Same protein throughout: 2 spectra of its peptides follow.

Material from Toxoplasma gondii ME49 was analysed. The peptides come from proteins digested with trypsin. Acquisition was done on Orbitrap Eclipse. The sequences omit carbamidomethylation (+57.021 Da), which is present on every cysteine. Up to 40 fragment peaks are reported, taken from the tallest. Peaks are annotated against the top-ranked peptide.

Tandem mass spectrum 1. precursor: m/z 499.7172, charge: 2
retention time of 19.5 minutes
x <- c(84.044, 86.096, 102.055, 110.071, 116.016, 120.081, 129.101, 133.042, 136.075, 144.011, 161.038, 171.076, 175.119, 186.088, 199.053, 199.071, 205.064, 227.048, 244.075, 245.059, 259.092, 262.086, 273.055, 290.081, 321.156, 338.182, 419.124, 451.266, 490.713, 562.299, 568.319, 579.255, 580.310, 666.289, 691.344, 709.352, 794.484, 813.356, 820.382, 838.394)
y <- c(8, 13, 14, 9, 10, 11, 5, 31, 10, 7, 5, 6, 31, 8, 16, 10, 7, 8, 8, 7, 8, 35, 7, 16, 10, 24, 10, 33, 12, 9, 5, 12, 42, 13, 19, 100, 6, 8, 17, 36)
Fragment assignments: 175.119: y1; 338.182: y2; 451.266: y3; 580.310: y4; 709.352: y5; 838.394: y6; 290.081: b2; 419.124: b3; 321.156: y2-NH3; 562.299: y4-H2O; 691.344: y5-H2O; 820.382: y6-H2O; 133.042: a1; 262.086: a2; 490.713: parent-H2O²⁺; 259.092: internal-EE; 84.044: immonium E-H2O; 86.096: immonium L/I; 102.055: immonium E; 136.075: immonium Y
Peptide call: CEEELYR
Probability: 99%

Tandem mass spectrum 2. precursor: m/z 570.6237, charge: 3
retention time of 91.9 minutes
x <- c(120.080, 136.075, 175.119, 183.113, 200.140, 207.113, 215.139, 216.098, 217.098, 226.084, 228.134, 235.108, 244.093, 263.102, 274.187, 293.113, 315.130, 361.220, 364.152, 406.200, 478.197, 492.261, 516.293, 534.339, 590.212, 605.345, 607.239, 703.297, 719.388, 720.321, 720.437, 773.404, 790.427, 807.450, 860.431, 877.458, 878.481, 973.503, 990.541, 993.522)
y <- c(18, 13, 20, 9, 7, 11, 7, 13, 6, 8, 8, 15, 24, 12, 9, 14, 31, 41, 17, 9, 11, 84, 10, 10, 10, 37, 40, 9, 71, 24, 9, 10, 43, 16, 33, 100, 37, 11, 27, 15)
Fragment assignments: 175.119: y1; 274.187: y2; 361.220: y3; 492.261: y4; 605.345: y5; 719.388: y6; 790.427: y7; 877.458: y8; 990.541: y9; 244.093: b2; 315.130: b3; 478.197: b4; 607.239: b5; 720.321: b6; 773.404: y7-NH3; 860.431: y8-NH3; 226.084: b2-H2O; 590.212: b5-NH3; 703.297: b6-NH3; 216.098: a2; 200.140: internal-NL-CO; 207.113: internal-AY-CO; 228.134: internal-NL; 235.108: internal-AY; 293.113: internal-YE; 364.152: internal-EAY; 406.200: internal-YEI; 136.075: immonium Y
Peptide call: NEAYEILSANLMSVR
Probability: 99%

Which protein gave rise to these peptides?
Myosin F (TGME49_278870, A0A125YRU2).